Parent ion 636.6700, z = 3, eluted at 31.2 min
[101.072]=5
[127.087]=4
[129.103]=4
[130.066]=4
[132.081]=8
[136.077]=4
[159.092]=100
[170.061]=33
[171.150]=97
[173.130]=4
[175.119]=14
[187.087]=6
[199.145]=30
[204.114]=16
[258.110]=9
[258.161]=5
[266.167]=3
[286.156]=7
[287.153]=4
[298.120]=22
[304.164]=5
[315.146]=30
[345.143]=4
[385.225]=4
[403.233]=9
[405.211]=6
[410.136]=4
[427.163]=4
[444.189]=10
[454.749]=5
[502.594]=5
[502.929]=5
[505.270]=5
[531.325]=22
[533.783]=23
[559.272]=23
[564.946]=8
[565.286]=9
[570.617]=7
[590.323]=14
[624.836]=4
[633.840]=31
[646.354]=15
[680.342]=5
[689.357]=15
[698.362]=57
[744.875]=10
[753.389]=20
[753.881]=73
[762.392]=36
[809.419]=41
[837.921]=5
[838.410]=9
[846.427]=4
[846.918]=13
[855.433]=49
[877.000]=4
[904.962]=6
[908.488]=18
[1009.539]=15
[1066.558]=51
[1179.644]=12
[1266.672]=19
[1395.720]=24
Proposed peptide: VVWQESLGTVYDKVER, 99%
Modified residues: none; Chemical formula: C86H134N22O27; Error: +4.9 ppm; Intensity explained: 83%; Backbone bonds with an ion: 15 of 15; Source protein: Glycine--tRNA ligase beta subunit (glyS, A0A1M6A5V4); Measured neutral mass: 1906.988 Da
Ions assigned: 101.07: immonium Q, 136.08: immonium Y, 159.09: immonium W, 171.15: a2, 175.12: y1, 199.15: b2, 258.11: int(QE), 266.17: y4^2, 286.16: y2-18, 287.15: int(WQ-28), 304.16: y2, 315.15: int(WQ), 345.14: int(QES), 385.23: b3, 403.23: y3, 405.21: y6^2, 444.19: int(WQE), 454.75: y7^2, 505.27: y8^2, 531.33: y4, 533.78: y9^2, 590.32: y10^2, 624.84: y11-18^2, 633.84: y11^2, 646.35: y5, 689.36: y12-18^2, 698.36: y12^2, 744.88: b13-17^2, 753.39: b13^2, 753.88: y13-17^2, 762.39: y13^2, 809.42: y6, 846.43: y14-18^2, 846.92: y14-17^2, 855.43: y14^2, 904.96: y15^2, 908.49: y7, 1009.54: y8, 1066.56: y9, 1179.64: y10, 1266.67: y11, 1395.72: y12

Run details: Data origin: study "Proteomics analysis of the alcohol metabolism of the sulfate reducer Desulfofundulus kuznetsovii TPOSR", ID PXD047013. Sample source (organism): Desulfofundulus sp. TPOSR. The sample: strain: TPOSR (DSM 110707); genome: GCF_011393055.1; material: cells; treatment: lactate (20 mM) as electron donor; time: mid-exponential phase. The digesting enzyme was trypsin. Acquired on Orbitrap Exploris 480 with HCD.